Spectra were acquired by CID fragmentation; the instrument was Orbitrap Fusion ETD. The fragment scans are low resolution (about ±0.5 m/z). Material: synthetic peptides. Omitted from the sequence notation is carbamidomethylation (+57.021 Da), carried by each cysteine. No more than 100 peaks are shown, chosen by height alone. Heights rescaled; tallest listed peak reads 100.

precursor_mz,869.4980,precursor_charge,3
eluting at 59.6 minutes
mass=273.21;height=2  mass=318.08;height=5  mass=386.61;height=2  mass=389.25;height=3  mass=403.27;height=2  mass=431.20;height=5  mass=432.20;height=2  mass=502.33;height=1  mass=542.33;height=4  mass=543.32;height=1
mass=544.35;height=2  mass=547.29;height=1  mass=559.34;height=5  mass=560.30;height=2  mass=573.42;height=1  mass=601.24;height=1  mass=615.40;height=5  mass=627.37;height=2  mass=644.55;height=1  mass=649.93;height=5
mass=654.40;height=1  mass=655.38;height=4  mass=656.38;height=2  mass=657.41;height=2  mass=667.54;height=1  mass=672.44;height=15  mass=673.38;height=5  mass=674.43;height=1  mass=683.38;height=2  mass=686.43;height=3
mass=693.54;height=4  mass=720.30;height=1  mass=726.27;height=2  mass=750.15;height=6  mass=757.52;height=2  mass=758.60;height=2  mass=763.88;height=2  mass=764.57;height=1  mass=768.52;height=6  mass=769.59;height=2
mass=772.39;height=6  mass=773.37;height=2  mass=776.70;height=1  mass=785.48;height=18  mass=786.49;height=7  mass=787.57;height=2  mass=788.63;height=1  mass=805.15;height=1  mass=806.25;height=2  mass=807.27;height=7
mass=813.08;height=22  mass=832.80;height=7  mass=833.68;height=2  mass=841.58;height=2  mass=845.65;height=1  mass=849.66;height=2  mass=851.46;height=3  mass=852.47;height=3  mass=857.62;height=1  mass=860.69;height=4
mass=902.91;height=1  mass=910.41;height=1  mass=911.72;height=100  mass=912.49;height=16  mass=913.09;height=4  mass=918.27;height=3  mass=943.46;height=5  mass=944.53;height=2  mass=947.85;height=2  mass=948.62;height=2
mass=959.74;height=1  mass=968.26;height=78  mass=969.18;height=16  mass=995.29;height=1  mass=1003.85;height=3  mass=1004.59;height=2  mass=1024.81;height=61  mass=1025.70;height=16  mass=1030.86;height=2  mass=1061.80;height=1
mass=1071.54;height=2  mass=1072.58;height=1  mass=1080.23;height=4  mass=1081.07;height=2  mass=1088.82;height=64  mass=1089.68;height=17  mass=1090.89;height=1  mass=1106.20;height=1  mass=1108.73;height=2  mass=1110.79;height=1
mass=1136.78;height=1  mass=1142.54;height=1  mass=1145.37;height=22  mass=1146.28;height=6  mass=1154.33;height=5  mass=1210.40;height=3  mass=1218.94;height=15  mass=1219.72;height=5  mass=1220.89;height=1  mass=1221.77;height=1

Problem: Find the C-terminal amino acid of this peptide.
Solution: That is arginine (R).

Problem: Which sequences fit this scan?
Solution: AVFLQLLPLLLSRAQGNPGASLDGR (firm)

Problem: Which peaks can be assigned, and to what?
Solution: [(911.72, "y18 2+"), (968.26, "y19 2+"), (1088.82, "y21 2+"), (1024.81, "y20 2+"), (813.08, "y23 3+"), (1145.37, "y22 2+"), (785.48, "b7"), (1218.94, "y23 2+"), (672.44, "b6"), (786.49, "b7 13C"), (772.39, "y8"), (431.20, "b4"), (943.46, "y10"), (649.93, "y13 2+"), (559.34, "b5"), (318.08, "b3"), (673.38, "b6 13C"), (693.54, "y14 2+"), (542.33, "b5-NH3"), (918.27, "b17 2+"), (1108.73, "b10"), (403.27, "a4"), (773.37, "y8 13C"), (432.20, "b4 13C"), (944.53, "y10 13C"), (560.30, "b5 13C"), (543.32, "b5-NH3 13C")]

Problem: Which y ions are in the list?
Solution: y8, y10, y13, y14, y18, y19, y20, y21, y22 and y23.

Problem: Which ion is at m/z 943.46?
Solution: m/z 943.46 represents y10, namely the last 10 residues (GNPGASLDGR), charge 1+.

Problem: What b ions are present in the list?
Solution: b3, b4, b5, b6, b7, b10 and b17.

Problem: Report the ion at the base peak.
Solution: The ion y18 2+ accounts for m/z 911.72: the last 18 residues (PLLLSRAQGNPGASLDGR), charge 2+.